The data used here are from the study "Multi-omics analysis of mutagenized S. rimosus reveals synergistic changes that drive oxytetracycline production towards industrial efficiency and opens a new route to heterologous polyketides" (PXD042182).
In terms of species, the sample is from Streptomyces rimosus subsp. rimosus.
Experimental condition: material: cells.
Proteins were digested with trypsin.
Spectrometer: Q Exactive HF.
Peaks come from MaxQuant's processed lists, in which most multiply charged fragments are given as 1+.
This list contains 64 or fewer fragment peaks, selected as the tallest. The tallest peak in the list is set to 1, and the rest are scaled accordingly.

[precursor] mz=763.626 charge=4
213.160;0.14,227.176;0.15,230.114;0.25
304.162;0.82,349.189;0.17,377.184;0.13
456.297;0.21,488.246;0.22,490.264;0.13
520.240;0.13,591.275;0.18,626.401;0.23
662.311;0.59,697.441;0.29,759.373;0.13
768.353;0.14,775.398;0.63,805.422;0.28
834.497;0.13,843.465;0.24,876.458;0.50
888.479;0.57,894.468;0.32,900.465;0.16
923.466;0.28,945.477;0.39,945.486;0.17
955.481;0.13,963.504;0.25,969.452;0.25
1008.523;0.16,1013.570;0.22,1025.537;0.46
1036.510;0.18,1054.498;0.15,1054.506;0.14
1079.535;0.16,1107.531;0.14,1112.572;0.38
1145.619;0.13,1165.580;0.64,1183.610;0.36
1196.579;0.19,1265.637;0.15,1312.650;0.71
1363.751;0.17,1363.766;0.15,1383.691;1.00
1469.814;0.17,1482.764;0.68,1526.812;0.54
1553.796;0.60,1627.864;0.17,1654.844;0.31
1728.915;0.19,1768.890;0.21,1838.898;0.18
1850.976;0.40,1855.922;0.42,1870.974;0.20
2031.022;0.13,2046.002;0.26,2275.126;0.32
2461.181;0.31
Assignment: EALTVHTAAC[+57.0215]AASNTAVAEASHLIAATDER
Estimated confidence: 99%
Mods: carbamidomethylation on C10
Elemental formula: C126H207N39O47S
Monoisotopic mass: 3050.4727 Da
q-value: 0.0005
From protein: 3-oxoacyl-[acyl-carrier-protein] synthase 2 (fabF2, A0ABY3YVU6)
Residues: 108-137
Species: Streptomyces rimosus
Measured neutral mass: 3050.475 Da
Fragment matches: 227.176 int. LI | 230.114 int. AAS | 304.162 y2 | 520.240 y4 | 591.275 y5 | 662.311 y6 | 759.373 p-NH3++++ | 775.398 y7 | 805.422 b8-H2O | 876.458 b9-H2O | 888.479 y8 | 894.468 b9 | 1008.523 y9-NH3 | 1025.537 y9 | 1054.498 b10 | 1107.531 b11-H2O | 1112.572 y10 | 1183.610 y11 | 1196.579 b12 | 1312.650 y12 | 1383.691 y13 | 1482.764 y14 | 1553.796 y15 | 1654.844 y16 | 1768.890 y17 | 1838.898 y18-NH3 | 1855.922 y18